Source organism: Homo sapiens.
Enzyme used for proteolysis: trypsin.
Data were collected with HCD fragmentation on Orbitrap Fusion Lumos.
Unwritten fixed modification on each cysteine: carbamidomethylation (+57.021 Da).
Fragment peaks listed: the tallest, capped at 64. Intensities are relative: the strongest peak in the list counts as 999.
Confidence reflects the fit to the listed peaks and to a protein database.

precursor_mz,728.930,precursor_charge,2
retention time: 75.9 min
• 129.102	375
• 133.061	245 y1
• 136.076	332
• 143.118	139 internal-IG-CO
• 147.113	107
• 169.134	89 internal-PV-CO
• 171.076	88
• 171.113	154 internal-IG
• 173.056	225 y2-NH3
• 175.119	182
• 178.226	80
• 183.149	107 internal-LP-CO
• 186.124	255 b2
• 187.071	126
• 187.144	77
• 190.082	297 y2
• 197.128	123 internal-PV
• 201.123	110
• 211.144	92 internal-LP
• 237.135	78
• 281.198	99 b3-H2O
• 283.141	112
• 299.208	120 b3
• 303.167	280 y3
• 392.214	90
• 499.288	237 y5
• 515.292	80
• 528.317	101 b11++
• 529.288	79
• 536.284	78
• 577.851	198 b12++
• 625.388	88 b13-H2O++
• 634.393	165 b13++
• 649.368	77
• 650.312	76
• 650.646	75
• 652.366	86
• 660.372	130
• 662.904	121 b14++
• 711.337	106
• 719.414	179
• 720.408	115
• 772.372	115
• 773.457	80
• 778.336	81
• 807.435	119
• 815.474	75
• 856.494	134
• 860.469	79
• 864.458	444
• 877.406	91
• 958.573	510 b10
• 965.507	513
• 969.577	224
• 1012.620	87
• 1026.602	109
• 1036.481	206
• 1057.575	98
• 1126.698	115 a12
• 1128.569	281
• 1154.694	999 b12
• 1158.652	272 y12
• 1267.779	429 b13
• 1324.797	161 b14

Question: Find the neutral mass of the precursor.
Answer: 1455.845 Da, obtained as 2 × (m/z − 1.00728).

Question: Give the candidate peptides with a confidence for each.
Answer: GKLPPGPTPLPVIGN
Chance of being right: 0.99

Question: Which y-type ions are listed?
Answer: y1, y2, y3, y5 and y12.